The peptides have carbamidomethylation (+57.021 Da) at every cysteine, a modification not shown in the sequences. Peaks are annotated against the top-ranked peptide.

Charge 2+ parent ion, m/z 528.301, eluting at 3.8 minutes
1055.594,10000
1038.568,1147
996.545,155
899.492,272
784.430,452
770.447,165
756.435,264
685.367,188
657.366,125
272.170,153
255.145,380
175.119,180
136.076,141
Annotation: 1055.59 p | 784.43 b7 | 255.15 y2-NH3 | 899.49 y8 | 756.44 a7 | 685.37 b6 | 175.12 y1 | 770.45 y7 | 272.17 y2 | 657.37 y6
Rank 1: RELQSAVPR
Confidence: probable
Modifications: none
Chemical formula: C44H78N16O14
Calculated mass: 1054.5883 Da
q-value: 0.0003
Order taken from the database: Q4-A6

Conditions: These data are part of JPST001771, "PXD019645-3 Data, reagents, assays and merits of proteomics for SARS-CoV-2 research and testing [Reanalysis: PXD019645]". Experimental condition: material: cells. The enzyme used for digestion was trypsin. Measurements were performed with Orbitrap Fusion Lumos as the instrument.